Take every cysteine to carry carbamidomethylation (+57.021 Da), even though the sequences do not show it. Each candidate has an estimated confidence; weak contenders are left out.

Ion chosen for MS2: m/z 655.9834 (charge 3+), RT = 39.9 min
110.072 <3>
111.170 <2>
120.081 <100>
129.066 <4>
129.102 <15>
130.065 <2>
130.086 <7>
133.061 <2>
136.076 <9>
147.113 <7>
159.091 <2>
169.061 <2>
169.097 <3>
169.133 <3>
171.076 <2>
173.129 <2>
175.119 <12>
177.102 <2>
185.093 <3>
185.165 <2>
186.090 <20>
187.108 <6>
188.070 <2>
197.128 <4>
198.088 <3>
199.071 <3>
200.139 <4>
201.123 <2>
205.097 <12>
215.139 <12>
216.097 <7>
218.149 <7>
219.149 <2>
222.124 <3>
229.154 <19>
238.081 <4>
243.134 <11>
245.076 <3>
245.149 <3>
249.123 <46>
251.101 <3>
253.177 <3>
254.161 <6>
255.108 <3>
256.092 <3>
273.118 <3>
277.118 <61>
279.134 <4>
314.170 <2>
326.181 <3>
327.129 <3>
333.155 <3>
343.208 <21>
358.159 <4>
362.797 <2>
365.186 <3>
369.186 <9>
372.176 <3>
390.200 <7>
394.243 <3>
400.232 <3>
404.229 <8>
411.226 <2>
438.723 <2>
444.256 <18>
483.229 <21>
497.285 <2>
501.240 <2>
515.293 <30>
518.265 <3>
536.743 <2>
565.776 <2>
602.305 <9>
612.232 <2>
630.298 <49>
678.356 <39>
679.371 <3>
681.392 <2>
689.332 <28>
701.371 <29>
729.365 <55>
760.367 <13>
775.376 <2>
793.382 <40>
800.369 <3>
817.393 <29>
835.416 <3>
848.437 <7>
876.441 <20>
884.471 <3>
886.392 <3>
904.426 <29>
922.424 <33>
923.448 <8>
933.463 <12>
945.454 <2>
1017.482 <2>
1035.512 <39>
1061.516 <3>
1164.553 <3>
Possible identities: {"RPDNFVFGQSGAGNNWAK with an M+1 precursor": "fairly high, 90%"}
Mods: none
Molecular formula: C87H125N27O26
Monoisotopic mass: 1963.9289 Da
Cleavages seen: 15 of 17
Measured neutral mass: 1964.928 Da (M+1 peak)
What each peak is:
- 120.08: imm. F
- 129.07: internal-GA
- 129.10: y1-H2O
- 130.09: y1-NH3
- 147.11: y1
- 159.09: imm. W
- 177.10: internal-FG-CO
- 198.09: internal-QS-H2O
- 200.14: y2-H2O
- 201.12: y2-NH3
- 205.10: internal-FG
- 216.10: internal-QS
- 218.15: y2
- 254.16: b2
- 255.11: internal-GQS-H2O
- 273.12: internal-GQS
- 327.13: internal-PDN
- 333.16: internal-FGQ
- 365.19: b6^2+
- 369.19: b3
- 372.18: y7-NH3^2+
- 404.23: y3
- 438.72: b7^2+
- 483.23: b4
- 501.24: y4-NH3
- 518.27: y4
- 536.74: y11-NH3^2+
- 565.78: b10-H2O^2+
- 602.31: a5
- 630.30: b5
- 689.33: y6
- 701.37: a6
- 729.37: b6
- 760.37: y7
- 800.37: y8-NH3
- 817.39: y8
- 848.44: a7
- 876.44: b7
- 904.43: y9
- 933.46: b8
- 1061.52: b9

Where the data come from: Species sampled: Homo sapiens. Method used for fragmentation: HCD.